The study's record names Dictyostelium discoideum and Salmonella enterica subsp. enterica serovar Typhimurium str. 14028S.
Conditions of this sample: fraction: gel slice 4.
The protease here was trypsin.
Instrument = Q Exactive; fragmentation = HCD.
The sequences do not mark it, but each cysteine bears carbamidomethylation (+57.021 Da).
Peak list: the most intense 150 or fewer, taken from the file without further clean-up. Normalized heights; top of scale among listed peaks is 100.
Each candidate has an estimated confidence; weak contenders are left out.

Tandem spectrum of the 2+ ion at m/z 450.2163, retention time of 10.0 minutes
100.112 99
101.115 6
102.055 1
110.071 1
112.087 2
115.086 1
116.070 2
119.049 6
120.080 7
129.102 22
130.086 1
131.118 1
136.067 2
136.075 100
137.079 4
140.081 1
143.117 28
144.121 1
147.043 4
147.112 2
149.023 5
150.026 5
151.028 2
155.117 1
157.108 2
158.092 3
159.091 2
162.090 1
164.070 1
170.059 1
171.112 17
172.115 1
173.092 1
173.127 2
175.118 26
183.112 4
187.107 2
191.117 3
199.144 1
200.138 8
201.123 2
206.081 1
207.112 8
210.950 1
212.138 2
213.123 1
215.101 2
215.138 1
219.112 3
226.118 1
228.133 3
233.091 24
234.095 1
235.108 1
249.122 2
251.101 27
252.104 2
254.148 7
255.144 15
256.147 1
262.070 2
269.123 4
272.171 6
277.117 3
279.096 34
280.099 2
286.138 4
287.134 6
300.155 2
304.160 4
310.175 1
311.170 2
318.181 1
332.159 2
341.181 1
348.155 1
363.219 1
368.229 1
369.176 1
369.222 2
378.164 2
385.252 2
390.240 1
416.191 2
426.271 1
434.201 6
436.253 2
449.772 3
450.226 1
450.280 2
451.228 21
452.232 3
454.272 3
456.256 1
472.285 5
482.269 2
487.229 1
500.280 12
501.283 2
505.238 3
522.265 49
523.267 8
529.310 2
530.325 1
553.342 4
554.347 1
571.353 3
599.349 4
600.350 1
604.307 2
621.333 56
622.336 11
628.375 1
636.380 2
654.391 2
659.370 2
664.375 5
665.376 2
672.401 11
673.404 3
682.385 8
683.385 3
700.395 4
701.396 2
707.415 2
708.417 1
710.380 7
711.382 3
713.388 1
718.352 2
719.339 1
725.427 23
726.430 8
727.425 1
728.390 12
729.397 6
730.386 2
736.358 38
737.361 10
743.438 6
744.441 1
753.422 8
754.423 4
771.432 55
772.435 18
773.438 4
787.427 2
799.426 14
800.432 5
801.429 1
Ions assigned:
- 175.118: y1+
- 304.160: y2+
- 522.265: y4+
- 621.333: y5+
- 311.170: y5++
- 736.358: y6+
- 279.096: b2+
- 378.164: b3+
- 157.108: y1-H2O+
- 158.092: y1-NH3+
- 287.134: y2-NH3+
- 434.201: y3-NH3+
- 505.238: y4-NH3+
- 604.307: y5-NH3+
- 718.352: y6-H2O+
- 719.339: y6-NH3+
- 251.101: a2+
- 143.117: VA-CO internal
- 171.112: VA internal
- 187.107: DV-CO internal
- 191.117: AF-CO internal
- 215.101: DV internal
- 219.112: AF internal
- 249.122: FE-CO internal
- 277.117: FE internal
- 286.138: DVA internal
- 318.181: VAF internal
- 348.155: AFE internal
- 102.055: immonium E
- 112.087: immonium R-NH3
- 120.080: immonium F
- 136.075: immonium Y
- 137.079: immonium Y 13C
- 144.121: VA-CO internal 13C
- 172.115: VA internal 13C
- 252.104: a2+ 13C
- 280.099: b2+ 13C
- 523.267: y4+ 13C
- 622.336: y5+ 13C
- 737.361: y6+ 13C
Possible peptides:
  YDVAFER (0.98)
PTMs: none
Monoisotopic mass: 898.4185 Da
Error: -0.5 ppm
Intensity explained: 45%
Backbone bonds with an ion: 5 of 6
Protein's organism: Dictyostelium discoideum
Precursor neutral mass: 898.418 Da
Residues the ladder does not order: A4-F5